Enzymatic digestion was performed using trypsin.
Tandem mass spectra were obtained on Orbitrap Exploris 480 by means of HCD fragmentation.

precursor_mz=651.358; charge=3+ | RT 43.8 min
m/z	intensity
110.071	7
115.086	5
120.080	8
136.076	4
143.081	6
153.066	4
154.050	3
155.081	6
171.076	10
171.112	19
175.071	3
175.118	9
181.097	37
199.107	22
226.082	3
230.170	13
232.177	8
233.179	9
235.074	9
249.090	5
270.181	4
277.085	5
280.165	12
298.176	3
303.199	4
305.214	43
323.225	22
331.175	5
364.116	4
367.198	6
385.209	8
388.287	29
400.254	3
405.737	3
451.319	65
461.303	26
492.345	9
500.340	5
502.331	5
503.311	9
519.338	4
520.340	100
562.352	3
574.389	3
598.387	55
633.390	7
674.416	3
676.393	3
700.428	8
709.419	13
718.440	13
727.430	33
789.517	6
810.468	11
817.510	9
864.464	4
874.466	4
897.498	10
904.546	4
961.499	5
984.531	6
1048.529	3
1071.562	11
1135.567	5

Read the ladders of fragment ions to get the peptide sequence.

Neutral mass 1951.052 Da (precursor m/z 651.358, 3+).

The y series goes from the C-terminus, and its starting value is water plus a proton (19.018):
y1 451.319: +432.301 = K(+304.21)
y2 598.387: +147.068 = F
y3 727.430: +129.043 = E
y4 874.466: +147.036 = M(+15.99)
y5 961.499: +87.033 = S
y6 1048.529: +87.030 = S
y7 1135.567: +87.038 = S
Intact peptide (MH+) less the final y ion: 816.49 = a stretch of undetermined residues

Stepping through the b ions from the N-terminus, beginning from a proton (1.007):
b2 520.340: +519.333 = tentatively K(+304.21) + S, order unknown
b4 718.440: +198.100 = tentatively P + T, order unknown
b5 817.510: +99.070 = V
b6 904.546: +87.036 = S

Together the steps give [519.333][198.100]VSSSM[Oxidation]EFK[TMTpro], with each open stretch written as its mass.

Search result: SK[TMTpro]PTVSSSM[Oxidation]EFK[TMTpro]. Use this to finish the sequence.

SK[TMTpro] accounts for the 519.333 gap (calc. 519.334).
PT accounts for the 198.100 gap (calc. 198.100).
Calculated mass 1951.058 Da; observed 1951.052 Da.

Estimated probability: 0.99
Peak assignments: 451.319 = y1, 598.387 = y2, 727.430 = y3, 874.466 = y4, 961.499 = y5, 1048.529 = y6, 1135.567 = y7, 520.340 = b2, 718.440 = b4, 817.510 = b5, 904.546 = b6, 709.419 = y3-H2O, 810.468 = y4-CH4SO, 897.498 = y5-CH4SO, 984.531 = y6-CH4SO, 1071.562 = y7-CH4SO, 502.331 = b2-H2O, 503.311 = b2-NH3, 700.428 = b4-H2O, 400.254 = b5-H2O++, 492.345 = a2, 789.517 = a5, 171.112 = int. PT-CO, 175.071 = int. SS, 181.097 = int. PT-H2O, 199.107 = int. PT, 235.074 = int. SM[Oxidation], 249.090 = int. M[Oxidation]E-CO, 277.085 = int. M[Oxidation]E, 280.165 = int. PTV-H2O, 298.176 = int. PTV, 364.116 = int. SM[Oxidation]E, 385.209 = int. PTVS, 120.080 = Imm-F, 305.214 = tag ion